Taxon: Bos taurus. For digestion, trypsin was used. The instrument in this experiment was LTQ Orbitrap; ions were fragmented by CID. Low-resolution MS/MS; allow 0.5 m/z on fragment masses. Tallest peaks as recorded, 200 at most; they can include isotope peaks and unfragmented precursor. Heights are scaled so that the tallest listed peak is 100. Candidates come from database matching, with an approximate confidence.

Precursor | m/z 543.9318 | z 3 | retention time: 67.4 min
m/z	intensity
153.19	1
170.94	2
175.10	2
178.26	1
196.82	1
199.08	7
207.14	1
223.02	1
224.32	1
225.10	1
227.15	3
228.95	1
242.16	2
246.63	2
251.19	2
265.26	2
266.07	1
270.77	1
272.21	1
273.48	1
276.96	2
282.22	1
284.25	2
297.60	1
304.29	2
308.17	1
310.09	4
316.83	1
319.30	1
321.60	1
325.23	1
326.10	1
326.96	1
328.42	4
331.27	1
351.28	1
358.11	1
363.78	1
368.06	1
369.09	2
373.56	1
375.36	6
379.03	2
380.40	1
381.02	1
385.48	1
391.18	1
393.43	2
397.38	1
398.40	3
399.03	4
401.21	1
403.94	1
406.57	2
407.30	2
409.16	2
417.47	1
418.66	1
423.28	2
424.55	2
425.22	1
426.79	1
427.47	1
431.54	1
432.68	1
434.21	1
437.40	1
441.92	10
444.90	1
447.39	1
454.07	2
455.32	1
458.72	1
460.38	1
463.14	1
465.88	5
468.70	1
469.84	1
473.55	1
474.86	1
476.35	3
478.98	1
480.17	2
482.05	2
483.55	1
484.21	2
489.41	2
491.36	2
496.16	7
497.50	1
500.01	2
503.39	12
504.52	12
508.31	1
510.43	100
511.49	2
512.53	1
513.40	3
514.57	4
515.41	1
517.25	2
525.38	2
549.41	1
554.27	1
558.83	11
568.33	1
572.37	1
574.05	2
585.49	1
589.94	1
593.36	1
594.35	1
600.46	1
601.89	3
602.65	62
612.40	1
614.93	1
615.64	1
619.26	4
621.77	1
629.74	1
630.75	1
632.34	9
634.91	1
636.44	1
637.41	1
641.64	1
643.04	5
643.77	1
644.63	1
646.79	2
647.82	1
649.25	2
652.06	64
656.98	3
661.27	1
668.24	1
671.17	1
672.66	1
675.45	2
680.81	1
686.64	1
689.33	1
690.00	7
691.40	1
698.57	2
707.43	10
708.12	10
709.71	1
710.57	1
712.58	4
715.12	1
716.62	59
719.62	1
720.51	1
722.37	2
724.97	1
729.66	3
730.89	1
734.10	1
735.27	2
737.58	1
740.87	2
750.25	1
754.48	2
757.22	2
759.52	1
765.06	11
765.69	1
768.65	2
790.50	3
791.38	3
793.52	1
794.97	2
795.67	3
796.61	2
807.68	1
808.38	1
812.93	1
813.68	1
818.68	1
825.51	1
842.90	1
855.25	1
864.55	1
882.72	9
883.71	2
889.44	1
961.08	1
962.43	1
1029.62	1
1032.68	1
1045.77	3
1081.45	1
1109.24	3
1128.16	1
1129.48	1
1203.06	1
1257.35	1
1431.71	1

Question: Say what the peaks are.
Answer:
y3: 375.36
y4: 503.39
y5: 632.34
y6: 795.67
y6++: 398.40
y7: 882.72
y7++: 441.92
y8: 1045.77
y9++: 558.83
y10++: 602.65
y11++: 652.06
y12++: 716.62
y13++: 765.06
y13+++: 510.43
b2: 199.08
b3: 328.42
y11-H2O++: 643.04
y12-H2O++: 707.43
y6 isotope: 796.61
y7 isotope: 883.71

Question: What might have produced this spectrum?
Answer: {"TPEVSAYSYEKAER": "high"}

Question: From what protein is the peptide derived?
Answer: Microtubule associated protein 1B (MAP1B, A0A3Q1MTY6), residues 1961 to 1974.

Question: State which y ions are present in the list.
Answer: y3, y4, y5, y6, y7, y8, y9, y10, y11, y12 and y13.

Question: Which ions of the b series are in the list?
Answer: b2 and b3.